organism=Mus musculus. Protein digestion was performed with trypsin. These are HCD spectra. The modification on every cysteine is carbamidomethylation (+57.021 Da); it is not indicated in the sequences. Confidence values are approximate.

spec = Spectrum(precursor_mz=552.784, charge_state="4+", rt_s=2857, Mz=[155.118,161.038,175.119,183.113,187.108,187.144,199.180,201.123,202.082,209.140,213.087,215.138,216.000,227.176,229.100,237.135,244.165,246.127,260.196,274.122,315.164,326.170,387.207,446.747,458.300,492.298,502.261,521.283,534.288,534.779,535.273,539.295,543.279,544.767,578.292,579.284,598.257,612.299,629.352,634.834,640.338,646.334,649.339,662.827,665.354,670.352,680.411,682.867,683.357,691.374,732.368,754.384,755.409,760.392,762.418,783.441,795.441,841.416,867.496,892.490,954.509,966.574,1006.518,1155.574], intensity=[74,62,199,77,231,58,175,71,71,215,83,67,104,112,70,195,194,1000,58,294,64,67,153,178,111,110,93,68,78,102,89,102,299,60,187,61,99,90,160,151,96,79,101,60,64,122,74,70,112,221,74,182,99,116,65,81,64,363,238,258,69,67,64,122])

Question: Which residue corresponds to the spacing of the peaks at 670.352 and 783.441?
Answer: gap=113.089; residue=leucine or isoleucine (L/I); residue mass=113.084

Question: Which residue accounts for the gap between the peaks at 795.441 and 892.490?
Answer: Difference 97.049, in line with proline (P) (residue mass 97.053).

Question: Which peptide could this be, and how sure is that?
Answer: DVTRPTITTSDEPDTLYKR
Reliability: 99%

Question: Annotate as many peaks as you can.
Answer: 892.490 is y7, 187.108 is a2, 175.119 is y1, 446.747 is y7(2+), 670.352 is b6, 502.261 is y8-H2O(2+), 612.299 is y10(2+), 783.441 is b7, 680.411 is y5, 665.354 is y17(3+), 795.441 is y6, 662.827 is y11(2+)
Apparently also in the isolation window: CILLSNLSNTSHAPK (3+), giving 244.165 is y2, 274.122 is b2, 387.207 is b3, 539.295 is y5, 754.384 is y7, 841.416 is y8, 954.509 is y9, 1155.574 is y11